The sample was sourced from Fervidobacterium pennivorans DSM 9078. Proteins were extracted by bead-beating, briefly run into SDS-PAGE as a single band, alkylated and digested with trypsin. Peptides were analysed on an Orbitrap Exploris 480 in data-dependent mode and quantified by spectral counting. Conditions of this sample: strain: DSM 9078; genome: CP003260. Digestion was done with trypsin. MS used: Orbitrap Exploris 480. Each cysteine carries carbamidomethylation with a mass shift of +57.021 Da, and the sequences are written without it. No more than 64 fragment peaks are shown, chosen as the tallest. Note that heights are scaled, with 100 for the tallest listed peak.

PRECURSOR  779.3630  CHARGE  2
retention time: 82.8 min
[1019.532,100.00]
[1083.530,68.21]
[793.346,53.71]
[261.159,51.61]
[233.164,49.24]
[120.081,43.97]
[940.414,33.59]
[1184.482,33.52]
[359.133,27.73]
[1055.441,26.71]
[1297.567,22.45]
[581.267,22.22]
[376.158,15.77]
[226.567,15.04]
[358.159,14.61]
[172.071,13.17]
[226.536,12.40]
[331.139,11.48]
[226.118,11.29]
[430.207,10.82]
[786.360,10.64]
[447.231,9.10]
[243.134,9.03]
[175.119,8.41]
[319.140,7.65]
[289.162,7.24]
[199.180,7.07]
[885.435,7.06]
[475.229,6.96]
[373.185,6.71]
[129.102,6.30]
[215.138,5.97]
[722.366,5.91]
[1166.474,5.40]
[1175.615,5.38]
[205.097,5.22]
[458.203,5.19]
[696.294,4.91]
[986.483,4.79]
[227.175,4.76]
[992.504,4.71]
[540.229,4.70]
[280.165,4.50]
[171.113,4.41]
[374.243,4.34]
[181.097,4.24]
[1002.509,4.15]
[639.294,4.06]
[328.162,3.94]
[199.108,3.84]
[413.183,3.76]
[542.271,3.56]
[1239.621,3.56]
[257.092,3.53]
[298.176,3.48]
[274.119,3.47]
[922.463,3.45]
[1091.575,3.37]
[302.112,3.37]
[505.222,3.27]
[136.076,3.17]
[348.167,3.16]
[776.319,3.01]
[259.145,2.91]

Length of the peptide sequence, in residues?
It contains 12 residues.

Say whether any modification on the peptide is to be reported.
None.

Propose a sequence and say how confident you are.
  LFIEDFPDYENR (0.99)

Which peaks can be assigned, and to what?
y6 at 793.346, b2 at 261.159, a2 at 233.164, immonium F at 120.081, y7 at 940.414, y9 at 1184.482, y8 at 1055.441, y10 at 1297.567, y4 at 581.267, int IED at 358.159, int IE at 243.134, y1 at 175.119, y2 at 289.162, int IE-28 at 215.138, y9-18 at 1166.474, y5 at 696.294, b3 at 374.243, immonium Y at 136.076, y6-17 at 776.319
Another precursor seems to contribute: GNFGVPTVFVSM(+15.99)MR (2+, m/z 779.38): b2 at 172.071, b3 at 319.140, b4 at 376.158, b5 at 475.229, y4 at 540.229, y5 at 639.294, y6 at 786.360, y7 at 885.435, y8 at 986.483, y9 at 1083.530, y11 at 1239.621